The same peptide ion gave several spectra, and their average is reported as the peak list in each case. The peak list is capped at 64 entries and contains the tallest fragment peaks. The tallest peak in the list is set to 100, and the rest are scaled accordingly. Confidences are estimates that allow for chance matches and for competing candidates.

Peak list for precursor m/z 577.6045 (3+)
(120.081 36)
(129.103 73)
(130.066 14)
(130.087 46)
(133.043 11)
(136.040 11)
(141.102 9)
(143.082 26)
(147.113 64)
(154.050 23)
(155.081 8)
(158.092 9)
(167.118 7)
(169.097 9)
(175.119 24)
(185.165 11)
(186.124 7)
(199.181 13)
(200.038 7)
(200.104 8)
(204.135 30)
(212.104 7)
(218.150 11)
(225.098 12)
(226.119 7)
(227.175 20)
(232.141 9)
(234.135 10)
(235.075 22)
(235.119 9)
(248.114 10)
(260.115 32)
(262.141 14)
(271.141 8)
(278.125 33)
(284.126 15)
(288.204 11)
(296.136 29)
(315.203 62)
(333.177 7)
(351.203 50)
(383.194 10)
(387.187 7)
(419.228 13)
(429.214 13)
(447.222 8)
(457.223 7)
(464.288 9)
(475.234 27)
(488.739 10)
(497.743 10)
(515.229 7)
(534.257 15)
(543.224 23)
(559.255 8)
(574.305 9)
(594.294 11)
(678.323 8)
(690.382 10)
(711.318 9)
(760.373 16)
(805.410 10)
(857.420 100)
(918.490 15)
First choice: [Methylthio]-AAQYVASHPGEVC[Carbamidomethyl]PAK (99%)
Formula: C74H115N21O23S2 | Matched intensity: 48% | Backbone bonds with an ion: 8 of 15 | Source protein: Alkyl hydroperoxide reductase C (ahpC, P0AE08) | Residues: 154-169 | Organism: Escherichia coli | Residues whose order the peaks leave open: A1-S7, G10-E11
Fragment matches: [(147.11, "y1 +K"), (218.15, "y2 +A"), (315.20, "y3 +P"), (475.23, "y4 +C[Carbamidomethyl]"), (574.31, "y5 +V"), (760.37, "y7 +GE"), (857.42, "y8 +P"), (429.21, "y8++"), (497.74, "y9++ +H"), (129.10, "y1-H2O"), (130.09, "y1-NH3"), (457.22, "y4-H2O"), (488.74, "y9-H2O++"), (278.13, "int ASH-H2O"), (284.13, "int PGE"), (296.14, "int ASH"), (383.19, "int PGEV"), (543.22, "int PGEVC[Carbamidomethyl]"), (133.04, "immonium C(cam)")]

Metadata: Taxon: Escherichia coli. Fragmentation method: HCD.